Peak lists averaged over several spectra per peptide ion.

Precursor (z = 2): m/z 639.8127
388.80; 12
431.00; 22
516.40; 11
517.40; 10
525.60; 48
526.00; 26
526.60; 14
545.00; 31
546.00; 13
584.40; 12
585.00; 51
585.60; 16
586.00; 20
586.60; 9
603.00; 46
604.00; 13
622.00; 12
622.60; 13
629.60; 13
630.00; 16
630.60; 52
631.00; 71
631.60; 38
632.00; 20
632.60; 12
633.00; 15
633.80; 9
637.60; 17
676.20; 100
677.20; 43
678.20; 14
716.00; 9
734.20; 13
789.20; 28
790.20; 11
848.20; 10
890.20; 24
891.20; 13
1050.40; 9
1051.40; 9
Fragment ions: b3 = 388.80, y4 = 431.00, y9^2 = 525.60, y5 = 545.00, y5 iso1 = 546.00, b5-H2O = 585.00, b5 = 603.00, b5 iso1 = 604.00, precursor-H2O^2 = 631.00, y6 = 676.20, y6 iso1 = 677.20, b6-H2O = 716.00, b6 = 734.20, y7 = 789.20, y7 iso1 = 790.20, b7 = 848.20, y8 = 890.20, y8 iso1 = 891.20, y9 = 1050.40
Putative peptide: LDC[+57.0215]TIMNGNLK
Match probability: 99%
PTMs: carbamidomethylation on C3
Formula: C52H91N15O18S2
Intensity explained: 61%
Cleavages seen: 6 of 10
Residues whose order the peaks leave open: L1-D2, G8-K11

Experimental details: Sample origin: Danio rerio. Tandem mass spectra were obtained by CID. Fragment tolerance: 0.5 m/z.